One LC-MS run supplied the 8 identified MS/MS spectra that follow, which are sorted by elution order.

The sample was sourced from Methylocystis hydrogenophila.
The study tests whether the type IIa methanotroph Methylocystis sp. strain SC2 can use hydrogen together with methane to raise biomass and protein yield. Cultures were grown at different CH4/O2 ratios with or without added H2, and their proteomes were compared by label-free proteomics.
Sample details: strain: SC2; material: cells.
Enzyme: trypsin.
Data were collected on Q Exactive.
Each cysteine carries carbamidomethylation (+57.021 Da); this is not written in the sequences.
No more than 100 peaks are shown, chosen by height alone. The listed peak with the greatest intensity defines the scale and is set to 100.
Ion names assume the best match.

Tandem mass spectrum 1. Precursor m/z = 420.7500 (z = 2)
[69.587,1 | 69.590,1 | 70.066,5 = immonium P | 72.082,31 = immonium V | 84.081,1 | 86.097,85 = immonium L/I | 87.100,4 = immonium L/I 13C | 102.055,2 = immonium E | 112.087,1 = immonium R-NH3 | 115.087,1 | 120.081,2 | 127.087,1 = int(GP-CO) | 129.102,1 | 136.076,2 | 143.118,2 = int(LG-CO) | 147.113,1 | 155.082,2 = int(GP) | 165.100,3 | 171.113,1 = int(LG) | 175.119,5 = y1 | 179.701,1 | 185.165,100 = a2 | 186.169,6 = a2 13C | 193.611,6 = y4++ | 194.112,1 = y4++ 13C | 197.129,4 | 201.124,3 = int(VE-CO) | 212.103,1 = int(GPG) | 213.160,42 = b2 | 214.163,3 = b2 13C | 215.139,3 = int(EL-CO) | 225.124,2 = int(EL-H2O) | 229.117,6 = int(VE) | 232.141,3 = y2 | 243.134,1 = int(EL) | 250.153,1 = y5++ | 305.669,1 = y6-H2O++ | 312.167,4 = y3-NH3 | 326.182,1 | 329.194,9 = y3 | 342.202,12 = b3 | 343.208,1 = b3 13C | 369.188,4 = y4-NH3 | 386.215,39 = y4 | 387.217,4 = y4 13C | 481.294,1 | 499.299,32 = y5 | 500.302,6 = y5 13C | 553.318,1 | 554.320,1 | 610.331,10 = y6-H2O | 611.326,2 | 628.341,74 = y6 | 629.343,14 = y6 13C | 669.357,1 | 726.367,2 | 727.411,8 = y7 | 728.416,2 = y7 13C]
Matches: {"LVELGPGR": "confident, 99%"}
Modified residues: none
Precursor mass error: -1.3 ppm
Neutral mass: 839.485 Da

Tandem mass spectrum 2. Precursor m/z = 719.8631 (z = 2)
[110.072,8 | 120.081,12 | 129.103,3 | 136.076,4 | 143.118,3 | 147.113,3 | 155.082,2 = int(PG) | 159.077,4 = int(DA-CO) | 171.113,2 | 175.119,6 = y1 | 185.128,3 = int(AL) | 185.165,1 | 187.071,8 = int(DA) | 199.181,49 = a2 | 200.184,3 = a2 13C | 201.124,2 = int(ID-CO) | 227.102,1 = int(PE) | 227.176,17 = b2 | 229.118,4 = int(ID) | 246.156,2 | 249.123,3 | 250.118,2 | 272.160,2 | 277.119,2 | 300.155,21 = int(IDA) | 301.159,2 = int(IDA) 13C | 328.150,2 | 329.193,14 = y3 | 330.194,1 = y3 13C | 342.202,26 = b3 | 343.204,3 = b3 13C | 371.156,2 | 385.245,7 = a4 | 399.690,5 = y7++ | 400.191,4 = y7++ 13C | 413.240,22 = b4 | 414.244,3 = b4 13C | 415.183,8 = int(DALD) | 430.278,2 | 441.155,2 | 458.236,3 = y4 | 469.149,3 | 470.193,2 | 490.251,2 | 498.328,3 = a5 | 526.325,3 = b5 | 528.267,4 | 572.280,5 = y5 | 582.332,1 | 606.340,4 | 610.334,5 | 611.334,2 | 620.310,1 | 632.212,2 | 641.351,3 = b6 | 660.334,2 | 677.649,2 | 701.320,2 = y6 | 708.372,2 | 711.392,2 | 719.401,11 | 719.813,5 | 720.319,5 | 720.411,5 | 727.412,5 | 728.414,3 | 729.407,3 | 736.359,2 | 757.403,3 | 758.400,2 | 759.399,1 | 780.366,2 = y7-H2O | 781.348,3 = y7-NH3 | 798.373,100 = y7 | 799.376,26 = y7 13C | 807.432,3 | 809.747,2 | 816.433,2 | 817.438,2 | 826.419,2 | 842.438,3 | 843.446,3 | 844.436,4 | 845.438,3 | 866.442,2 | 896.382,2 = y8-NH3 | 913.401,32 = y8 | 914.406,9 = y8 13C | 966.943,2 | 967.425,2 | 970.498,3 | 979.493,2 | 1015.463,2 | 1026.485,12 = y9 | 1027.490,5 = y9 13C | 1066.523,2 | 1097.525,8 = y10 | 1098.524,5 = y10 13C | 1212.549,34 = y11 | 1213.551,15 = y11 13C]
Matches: {"LIDALDPENEPGR": "confident, 99%"}
Modified residues: none
Precursor mass error: +1.2 ppm
Neutral mass: 1437.712 Da

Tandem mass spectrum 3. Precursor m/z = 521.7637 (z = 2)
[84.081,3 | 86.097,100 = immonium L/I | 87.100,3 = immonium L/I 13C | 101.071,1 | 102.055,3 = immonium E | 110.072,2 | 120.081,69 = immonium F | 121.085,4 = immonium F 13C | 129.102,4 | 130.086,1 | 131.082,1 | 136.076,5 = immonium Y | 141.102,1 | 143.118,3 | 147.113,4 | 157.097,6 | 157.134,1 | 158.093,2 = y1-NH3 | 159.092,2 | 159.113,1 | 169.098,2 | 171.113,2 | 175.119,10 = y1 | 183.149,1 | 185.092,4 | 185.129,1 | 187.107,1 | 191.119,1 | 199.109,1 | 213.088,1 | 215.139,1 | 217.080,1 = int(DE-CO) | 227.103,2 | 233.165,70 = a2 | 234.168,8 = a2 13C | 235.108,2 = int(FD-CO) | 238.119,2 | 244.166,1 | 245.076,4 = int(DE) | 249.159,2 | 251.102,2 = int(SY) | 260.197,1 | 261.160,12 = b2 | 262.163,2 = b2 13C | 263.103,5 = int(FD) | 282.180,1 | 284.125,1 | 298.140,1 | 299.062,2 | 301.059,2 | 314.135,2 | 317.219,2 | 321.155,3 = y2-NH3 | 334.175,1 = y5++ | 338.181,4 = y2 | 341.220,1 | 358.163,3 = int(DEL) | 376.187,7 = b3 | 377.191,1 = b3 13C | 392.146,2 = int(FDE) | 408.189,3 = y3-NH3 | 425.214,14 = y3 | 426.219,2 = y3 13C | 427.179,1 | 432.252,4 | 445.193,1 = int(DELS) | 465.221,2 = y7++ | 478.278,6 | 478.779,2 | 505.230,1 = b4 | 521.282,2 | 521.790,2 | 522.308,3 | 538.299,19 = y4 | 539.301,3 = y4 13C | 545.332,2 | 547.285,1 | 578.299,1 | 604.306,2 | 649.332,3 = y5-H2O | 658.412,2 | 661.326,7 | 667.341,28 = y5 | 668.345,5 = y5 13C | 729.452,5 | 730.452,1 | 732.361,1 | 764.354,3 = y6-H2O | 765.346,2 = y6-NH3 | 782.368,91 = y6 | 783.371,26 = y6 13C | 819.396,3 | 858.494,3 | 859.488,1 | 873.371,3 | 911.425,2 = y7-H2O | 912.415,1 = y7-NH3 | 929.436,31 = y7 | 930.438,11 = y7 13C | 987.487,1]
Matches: {"LFDELSYR": "confident, 99%"}
Modified residues: none
Precursor mass error: -0.3 ppm
Neutral mass: 1041.513 Da

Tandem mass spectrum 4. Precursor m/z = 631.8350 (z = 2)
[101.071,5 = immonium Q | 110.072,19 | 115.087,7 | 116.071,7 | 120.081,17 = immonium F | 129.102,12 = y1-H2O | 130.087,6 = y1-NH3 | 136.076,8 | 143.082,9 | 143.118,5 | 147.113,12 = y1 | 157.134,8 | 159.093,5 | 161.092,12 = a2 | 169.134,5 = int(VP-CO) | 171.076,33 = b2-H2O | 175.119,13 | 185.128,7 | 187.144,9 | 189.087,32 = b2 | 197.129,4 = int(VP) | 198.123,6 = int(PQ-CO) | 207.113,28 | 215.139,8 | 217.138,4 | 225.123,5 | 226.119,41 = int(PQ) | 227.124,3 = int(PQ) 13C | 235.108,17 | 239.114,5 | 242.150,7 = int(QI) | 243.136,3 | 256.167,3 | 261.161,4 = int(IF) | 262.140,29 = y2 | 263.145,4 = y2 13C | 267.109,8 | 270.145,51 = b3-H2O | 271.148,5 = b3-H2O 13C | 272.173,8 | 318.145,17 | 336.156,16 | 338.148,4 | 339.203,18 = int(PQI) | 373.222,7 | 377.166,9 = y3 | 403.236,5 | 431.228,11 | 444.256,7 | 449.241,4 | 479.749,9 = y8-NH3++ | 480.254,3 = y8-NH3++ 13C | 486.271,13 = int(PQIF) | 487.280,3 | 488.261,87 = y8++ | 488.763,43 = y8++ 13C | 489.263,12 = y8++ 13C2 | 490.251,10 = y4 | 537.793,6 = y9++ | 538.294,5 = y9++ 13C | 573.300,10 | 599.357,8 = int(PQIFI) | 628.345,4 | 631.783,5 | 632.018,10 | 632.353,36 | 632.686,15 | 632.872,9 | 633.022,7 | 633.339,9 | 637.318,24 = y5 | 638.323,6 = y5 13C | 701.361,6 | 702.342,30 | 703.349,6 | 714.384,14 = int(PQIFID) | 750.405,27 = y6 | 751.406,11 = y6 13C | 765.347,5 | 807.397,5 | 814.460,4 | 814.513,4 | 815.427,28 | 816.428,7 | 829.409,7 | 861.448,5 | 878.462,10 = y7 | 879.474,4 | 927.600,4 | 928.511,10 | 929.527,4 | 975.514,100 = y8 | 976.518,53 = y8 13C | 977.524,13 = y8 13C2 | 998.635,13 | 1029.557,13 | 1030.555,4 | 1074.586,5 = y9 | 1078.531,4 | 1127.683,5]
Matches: {"STVPQIFIDDK": "confident, 99%"}
Modified residues: none
Precursor mass error: +0.0 ppm
Neutral mass: 1261.655 Da

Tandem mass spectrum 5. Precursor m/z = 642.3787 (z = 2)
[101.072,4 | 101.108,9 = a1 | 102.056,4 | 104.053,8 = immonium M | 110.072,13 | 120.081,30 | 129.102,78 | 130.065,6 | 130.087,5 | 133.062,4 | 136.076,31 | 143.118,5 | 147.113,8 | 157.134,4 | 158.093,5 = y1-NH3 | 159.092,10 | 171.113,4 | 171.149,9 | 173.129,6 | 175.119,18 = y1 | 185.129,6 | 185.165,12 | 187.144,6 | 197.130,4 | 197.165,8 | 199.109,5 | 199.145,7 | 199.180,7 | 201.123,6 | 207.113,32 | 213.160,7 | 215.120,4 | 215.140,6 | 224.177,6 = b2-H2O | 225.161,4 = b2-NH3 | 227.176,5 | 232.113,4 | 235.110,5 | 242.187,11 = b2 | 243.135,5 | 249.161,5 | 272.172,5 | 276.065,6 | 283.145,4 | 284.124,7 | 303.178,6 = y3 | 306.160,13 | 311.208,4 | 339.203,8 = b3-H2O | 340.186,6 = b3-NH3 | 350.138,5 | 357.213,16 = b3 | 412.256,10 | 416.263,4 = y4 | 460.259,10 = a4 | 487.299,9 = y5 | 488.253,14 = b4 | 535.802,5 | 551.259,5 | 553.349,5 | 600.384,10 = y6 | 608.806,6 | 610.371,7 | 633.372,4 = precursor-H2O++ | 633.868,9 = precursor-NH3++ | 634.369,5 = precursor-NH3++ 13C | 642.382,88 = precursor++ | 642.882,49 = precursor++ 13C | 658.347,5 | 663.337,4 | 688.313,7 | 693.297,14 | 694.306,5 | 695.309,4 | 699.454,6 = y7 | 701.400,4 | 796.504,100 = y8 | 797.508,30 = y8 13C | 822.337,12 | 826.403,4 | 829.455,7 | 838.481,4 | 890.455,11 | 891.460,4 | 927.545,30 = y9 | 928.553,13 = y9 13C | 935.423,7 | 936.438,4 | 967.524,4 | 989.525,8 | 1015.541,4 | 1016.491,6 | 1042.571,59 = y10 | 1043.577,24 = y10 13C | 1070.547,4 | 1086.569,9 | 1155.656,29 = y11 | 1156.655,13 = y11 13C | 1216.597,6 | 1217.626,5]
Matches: {"KLDMPVLAIAGR": "confident, 99%"}
Modified residues: none
Precursor mass error: -0.2 ppm
Neutral mass: 1282.743 Da

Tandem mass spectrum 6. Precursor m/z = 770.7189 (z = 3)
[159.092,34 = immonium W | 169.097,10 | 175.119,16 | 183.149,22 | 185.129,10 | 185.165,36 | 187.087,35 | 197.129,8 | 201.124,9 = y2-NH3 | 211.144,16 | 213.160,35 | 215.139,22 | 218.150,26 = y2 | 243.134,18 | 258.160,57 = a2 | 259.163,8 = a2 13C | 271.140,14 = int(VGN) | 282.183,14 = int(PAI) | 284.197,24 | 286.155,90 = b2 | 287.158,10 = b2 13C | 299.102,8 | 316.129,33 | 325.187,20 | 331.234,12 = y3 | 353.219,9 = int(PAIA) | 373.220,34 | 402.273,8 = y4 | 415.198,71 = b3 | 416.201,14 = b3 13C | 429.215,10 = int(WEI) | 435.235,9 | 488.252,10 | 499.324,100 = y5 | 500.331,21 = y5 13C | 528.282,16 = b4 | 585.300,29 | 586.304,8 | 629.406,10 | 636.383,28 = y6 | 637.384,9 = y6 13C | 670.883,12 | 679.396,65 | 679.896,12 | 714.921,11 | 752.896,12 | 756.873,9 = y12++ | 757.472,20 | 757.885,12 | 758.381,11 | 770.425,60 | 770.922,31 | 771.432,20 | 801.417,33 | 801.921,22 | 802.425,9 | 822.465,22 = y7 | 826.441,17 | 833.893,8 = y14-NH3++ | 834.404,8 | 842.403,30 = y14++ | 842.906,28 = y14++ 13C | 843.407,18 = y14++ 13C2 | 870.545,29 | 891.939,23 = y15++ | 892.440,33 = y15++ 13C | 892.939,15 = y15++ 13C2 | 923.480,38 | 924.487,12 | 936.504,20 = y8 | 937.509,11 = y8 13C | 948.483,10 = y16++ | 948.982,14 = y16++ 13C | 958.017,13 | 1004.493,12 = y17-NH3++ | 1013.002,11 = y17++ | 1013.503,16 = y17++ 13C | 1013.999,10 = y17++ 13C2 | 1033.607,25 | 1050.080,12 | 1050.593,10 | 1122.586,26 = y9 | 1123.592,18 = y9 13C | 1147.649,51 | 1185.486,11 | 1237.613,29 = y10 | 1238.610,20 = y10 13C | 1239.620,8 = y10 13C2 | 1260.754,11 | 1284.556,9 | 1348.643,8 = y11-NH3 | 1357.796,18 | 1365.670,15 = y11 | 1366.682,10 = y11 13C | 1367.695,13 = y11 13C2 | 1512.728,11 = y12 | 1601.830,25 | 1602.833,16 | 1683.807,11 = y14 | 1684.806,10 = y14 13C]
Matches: {"VWEIVGNFQDWNWHPAIAK": "confident, 99%"}
Modified residues: none
Precursor mass error: -1.4 ppm
Neutral mass: 2309.135 Da

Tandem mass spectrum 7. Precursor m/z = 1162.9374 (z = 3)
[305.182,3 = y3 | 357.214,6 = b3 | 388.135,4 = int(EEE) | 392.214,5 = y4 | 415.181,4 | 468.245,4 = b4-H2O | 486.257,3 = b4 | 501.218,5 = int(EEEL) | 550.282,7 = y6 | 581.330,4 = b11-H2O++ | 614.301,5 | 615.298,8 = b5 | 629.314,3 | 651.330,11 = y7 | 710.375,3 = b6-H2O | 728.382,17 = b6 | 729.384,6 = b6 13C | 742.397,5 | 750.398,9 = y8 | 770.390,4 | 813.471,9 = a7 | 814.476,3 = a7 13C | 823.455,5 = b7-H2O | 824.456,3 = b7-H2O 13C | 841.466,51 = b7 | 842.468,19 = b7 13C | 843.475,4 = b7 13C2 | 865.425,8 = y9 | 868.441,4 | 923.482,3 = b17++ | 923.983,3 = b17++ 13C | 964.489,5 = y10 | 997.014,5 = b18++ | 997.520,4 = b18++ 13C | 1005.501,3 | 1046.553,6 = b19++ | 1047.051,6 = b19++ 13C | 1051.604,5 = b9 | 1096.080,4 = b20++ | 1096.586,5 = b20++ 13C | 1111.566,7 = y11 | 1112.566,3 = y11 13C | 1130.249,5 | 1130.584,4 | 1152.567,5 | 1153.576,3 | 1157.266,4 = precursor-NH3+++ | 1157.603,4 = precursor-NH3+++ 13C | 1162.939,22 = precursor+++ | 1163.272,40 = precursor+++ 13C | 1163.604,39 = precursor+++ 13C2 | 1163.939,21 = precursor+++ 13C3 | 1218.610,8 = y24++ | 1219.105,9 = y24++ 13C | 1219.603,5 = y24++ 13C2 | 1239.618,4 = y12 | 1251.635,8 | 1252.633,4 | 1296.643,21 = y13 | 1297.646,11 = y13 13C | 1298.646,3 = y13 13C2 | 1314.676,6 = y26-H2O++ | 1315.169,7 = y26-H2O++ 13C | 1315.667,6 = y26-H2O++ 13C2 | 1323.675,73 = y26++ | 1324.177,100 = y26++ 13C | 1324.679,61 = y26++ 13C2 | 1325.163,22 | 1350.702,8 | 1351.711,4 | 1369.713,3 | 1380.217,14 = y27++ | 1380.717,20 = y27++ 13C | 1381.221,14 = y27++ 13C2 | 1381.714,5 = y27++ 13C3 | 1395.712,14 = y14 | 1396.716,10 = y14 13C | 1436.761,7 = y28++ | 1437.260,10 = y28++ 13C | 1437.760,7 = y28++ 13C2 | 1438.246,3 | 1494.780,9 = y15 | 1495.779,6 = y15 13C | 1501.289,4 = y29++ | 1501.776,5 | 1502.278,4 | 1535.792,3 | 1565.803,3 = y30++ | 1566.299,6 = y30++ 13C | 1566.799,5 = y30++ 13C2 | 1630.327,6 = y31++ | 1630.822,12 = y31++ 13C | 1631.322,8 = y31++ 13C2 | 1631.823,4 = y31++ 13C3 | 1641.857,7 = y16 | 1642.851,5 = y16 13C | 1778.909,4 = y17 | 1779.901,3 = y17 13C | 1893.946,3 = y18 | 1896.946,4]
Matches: {"VKEEELLPIGAEITADHFVVGQFVDVTGTSTGK": "confident, 99%"}
Modified residues: none
Precursor mass error: -0.7 ppm
Neutral mass: 3485.790 Da

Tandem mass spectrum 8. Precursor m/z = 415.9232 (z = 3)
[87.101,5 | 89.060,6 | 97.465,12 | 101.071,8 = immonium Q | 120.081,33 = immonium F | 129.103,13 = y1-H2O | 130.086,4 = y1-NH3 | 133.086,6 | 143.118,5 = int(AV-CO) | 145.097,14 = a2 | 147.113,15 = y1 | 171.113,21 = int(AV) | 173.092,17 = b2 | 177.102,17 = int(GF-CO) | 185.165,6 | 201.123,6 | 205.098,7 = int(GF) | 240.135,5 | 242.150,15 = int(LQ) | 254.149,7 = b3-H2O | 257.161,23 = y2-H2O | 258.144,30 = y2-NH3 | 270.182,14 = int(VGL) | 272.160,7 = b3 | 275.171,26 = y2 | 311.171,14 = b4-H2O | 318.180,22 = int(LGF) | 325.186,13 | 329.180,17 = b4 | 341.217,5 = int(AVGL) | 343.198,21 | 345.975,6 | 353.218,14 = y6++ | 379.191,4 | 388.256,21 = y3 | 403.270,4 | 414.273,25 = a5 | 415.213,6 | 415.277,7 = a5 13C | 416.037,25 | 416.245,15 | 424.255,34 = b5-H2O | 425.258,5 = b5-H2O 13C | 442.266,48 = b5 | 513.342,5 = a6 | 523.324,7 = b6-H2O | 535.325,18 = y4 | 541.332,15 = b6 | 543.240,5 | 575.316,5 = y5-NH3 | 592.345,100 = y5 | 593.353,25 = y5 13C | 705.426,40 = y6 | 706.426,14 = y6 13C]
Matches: {"TAVGLVLGFLQK": "confident, 99%"}
Modified residues: none
Precursor mass error: -1.2 ppm
Neutral mass: 1244.748 Da